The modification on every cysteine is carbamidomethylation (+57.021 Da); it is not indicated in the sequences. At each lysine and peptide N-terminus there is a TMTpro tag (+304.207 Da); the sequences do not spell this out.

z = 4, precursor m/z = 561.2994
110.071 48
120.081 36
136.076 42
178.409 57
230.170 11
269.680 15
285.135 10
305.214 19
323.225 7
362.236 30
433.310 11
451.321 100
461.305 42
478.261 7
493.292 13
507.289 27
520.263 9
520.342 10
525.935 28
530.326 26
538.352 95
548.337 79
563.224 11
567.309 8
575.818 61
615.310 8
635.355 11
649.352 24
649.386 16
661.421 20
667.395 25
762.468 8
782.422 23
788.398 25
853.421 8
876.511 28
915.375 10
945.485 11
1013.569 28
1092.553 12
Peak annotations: 110.071 [imm H]; 120.081 [imm F]; 136.076 [imm Y]; 269.680 [y(2)(2+)]; 285.135 [internal HF]; 305.214 [whole tag]; 362.236 [b(1)]; 433.310 [a(2)]; 451.321 [y(1)]; 461.305 [b(2)]; 507.289 [b(7)(2+)]; 520.342 [a(3)]; 525.935 [b(11)(3+)]; 530.326 [b(3)-H2O]; 538.352 [y(2)]; 548.337 [b(3)]; 563.224 [internal HFYD]; 567.309 [b(8)-NH3(2+)]; 575.818 [b(8)(2+)]; 615.310 [y(7)(2+)]; 649.352 [b(9)(2+)]; 649.386 [y(3)-H2O]; 661.421 [b(4)]; 667.395 [y(3)]; 762.468 [b(5)]; 782.422 [y(4)]; 788.398 [b(11)(2+)]; 876.511 [b(6)]; 945.485 [y(5)]; 1013.569 [b(7)]; 1092.553 [y(6)]
What it could be:
* GVSLTNHHFYDESK	secure, 99%
Modified residues: only the fixed ones
Theoretical neutral mass: 2241.1675 Da
Error: +0.4 ppm
Share of listed intensity explained: 87%
Backbone bonds with an ion: 13 of 13
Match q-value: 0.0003
Source protein: Glucosidase 2 subunit beta (PRKCSH, P14314)
Residues: 22-35
Species: Homo sapiens

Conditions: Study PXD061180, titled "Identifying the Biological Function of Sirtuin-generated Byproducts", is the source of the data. Origin (species): Homo sapiens. Cleaved with trypsin. Instrument used: Orbitrap Fusion Lumos. Fragmentation used: HCD.